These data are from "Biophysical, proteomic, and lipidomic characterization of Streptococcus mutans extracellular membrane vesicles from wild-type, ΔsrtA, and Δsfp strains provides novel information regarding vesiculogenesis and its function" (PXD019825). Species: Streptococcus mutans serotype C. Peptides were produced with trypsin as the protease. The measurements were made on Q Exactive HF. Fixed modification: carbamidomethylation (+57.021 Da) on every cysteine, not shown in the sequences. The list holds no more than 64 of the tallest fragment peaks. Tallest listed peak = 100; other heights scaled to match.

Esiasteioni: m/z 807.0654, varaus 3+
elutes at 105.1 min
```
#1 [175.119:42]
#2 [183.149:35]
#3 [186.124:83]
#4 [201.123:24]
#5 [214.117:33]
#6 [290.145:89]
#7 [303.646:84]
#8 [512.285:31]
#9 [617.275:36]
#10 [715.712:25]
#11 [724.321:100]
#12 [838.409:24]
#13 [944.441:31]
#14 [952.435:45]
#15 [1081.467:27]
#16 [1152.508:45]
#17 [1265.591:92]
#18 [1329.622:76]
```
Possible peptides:
* AVQNVLGDM[Oxidation]PIIAEDLGYVDDR, 90%
Modifications: oxidation on M9; Molecular formula: C104H167N27O37S; Bonds covered: 9 of 21; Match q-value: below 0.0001; From protein: 4-alpha-glucanotransferase (malQ, A0AAX1K2T7); Position in protein: 330-351; Taxon: Streptococcus mutans; Measured neutral mass: 2418.174 Da
Fragment annotation:
y1	175.12
int. NV-CO	186.12
int. NV	214.12
y2	290.15
b5	512.29
y6	724.32
b9	944.44
y8	952.44
y9	1081.47
y10	1152.51
y11	1265.59